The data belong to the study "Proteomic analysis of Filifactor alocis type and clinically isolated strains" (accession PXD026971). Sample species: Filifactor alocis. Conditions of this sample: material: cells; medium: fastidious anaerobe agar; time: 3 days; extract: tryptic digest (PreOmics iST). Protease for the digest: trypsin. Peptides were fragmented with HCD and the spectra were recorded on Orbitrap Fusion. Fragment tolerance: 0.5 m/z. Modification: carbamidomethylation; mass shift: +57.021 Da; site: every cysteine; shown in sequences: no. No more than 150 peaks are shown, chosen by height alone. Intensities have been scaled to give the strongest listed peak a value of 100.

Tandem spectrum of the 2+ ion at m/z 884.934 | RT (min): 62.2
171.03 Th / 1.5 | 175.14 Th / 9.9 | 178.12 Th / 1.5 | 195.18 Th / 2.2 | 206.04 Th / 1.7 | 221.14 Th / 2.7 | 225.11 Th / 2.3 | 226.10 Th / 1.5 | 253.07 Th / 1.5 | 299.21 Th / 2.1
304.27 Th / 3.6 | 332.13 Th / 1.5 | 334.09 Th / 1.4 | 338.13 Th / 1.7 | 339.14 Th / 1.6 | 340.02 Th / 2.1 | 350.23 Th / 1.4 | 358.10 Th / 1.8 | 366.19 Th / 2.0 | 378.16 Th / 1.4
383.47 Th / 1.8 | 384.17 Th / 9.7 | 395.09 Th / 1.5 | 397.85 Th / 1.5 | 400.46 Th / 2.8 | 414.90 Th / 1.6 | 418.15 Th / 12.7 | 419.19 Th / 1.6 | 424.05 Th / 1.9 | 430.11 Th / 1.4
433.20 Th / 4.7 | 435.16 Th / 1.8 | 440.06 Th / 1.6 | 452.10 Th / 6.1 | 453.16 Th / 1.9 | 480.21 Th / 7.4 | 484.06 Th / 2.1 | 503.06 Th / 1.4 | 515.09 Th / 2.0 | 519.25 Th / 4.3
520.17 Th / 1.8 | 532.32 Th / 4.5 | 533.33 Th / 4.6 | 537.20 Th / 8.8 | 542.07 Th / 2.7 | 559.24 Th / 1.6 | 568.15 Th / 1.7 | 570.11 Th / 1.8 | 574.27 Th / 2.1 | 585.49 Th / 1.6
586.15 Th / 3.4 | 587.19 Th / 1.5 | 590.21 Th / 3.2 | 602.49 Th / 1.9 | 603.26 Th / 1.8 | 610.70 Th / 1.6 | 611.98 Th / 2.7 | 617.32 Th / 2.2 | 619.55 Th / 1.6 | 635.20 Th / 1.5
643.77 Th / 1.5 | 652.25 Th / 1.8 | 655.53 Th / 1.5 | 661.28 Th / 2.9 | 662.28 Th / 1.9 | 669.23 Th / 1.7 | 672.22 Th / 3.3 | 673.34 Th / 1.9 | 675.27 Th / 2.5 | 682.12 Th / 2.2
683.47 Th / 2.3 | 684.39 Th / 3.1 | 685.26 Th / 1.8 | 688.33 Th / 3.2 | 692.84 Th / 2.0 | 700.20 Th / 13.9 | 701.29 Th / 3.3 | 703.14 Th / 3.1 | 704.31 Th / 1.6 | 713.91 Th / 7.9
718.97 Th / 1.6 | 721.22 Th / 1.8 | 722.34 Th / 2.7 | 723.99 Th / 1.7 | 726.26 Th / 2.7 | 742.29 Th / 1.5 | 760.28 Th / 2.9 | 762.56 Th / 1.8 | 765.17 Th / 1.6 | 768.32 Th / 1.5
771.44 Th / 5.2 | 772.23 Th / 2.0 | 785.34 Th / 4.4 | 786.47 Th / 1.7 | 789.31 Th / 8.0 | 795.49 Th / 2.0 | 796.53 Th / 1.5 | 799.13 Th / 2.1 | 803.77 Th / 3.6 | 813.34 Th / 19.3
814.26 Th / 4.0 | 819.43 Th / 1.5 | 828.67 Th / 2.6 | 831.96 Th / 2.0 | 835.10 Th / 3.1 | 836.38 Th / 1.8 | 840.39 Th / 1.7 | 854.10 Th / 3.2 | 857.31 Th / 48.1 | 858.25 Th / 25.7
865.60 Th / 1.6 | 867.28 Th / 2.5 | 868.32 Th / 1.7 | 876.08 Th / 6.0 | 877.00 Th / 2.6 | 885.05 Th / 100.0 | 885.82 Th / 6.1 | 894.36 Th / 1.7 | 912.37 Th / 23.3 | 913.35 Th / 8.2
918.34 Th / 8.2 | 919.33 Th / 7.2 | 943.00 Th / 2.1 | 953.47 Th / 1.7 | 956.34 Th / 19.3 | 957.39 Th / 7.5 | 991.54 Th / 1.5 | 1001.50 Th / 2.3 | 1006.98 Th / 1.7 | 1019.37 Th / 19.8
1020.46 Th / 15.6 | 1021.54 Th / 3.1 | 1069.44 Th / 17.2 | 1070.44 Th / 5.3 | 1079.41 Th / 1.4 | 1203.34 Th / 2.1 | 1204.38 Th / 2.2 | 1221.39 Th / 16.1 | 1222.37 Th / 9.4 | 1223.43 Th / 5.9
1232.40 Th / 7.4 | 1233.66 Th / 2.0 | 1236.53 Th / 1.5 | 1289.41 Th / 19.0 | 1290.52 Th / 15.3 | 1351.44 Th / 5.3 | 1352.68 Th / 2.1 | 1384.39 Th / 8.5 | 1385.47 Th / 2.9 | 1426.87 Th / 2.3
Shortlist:
1. LNDHGYIVPGLGDAGDR, firm
Modifications: none
Monoisotopic mass: 1767.8540 Da
From protein: Uracil phosphoribosyltransferase (upp, D6GS77)
Organism: Filifactor alocis
Measured neutral mass: 1767.853 Da
Order not shown by the fragments: L1-N2, G10-L11, A14-D16
Identified fragments: 175.14 y1 | 418.15 y4 | 533.33 y5 | 590.21 y6 | 760.28 y8 | 857.31 y9 | 956.34 y10 | 1069.44 y11 | 1232.40 y12 | 1289.41 y13 | 713.91 y14^2 | 771.44 y15^2 | 480.21 b4 | 537.20 b5 | 700.20 b6 | 813.34 b7 | 912.37 b8 | 1236.53 b12 | 1351.44 b13 | 515.09 y5-H2O | 742.29 y8-H2O | 519.25 b5-H2O | 682.12 b6-H2O | 894.36 b8-H2O | 452.10 a4 | 672.22 a6 | 785.34 a7 | 876.08 parent-H2O^2 | 419.19 y4 iso1 | 701.29 b6 iso1 | 814.26 b7 iso1 | 858.25 y9 iso1 | 913.35 b8 iso1 | 957.39 y10 iso1 | 1070.44 y11 iso1 | 1290.52 y13 iso1